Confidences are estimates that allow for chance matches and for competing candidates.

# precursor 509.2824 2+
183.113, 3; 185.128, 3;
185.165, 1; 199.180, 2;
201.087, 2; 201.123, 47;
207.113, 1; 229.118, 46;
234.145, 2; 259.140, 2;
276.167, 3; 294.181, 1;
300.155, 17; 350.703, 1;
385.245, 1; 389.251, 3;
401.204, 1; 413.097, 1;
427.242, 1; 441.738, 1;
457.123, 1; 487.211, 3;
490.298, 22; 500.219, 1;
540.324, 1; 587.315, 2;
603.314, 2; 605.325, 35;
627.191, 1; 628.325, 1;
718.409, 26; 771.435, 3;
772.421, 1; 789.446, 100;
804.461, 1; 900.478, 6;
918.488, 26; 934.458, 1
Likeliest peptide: VEALDTLTR (99%)
Formula: C43H76N12O16; Intensity explained: 92%; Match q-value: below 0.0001; From protein: Putative RNA polymerase II transcription factor (CTHT_0043170, G0SAR0)
Fragment matches:
* 789.446 = y7
* 201.123 = a2
* 229.118 = b2
* 605.325 = y5
* 718.409 = y6
* 918.488 = y8
* 490.298 = y4
* 300.155 = b3
* 900.478 = y8-18
* 389.251 = y3
* 276.167 = y2
* 185.128 = int AL
* 771.435 = y7-18
* 587.315 = y5-18
* 259.140 = y2-17
* 201.087 = int EA
* 401.204 = int ALDT
* 772.421 = y7-17
* 350.703 = y6-18^2

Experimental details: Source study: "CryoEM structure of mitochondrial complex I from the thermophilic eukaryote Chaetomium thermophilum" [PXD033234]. The sample was taken from Thermochaetoides thermophila. Conditions of this sample: material: purified mitochondrial complex I. Digestion was done with trypsin. Setup: Orbitrap Fusion Lumos, HCD.